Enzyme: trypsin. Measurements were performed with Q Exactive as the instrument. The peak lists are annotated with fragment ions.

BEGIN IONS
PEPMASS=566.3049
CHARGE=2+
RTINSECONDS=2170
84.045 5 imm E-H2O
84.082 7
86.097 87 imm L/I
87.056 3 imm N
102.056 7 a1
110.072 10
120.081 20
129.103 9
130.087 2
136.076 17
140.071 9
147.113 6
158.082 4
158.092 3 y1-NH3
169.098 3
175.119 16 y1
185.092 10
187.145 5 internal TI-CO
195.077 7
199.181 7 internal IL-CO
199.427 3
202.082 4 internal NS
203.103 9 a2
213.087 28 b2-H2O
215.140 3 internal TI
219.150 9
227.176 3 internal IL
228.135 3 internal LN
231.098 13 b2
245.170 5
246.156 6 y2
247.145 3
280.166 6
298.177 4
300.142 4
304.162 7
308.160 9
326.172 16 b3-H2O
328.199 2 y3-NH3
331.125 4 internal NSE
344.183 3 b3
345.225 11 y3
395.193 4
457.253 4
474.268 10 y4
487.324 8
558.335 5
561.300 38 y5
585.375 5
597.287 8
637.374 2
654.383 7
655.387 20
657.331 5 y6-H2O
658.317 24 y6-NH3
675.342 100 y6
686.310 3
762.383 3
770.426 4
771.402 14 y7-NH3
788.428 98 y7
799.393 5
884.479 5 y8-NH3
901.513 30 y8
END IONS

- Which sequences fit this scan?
  ETILNSEVAR [99%]

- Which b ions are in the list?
  b2 and b3.

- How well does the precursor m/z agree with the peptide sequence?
  The calculated m/z equals 566.3039; accordingly, the error equals +1.8 ppm.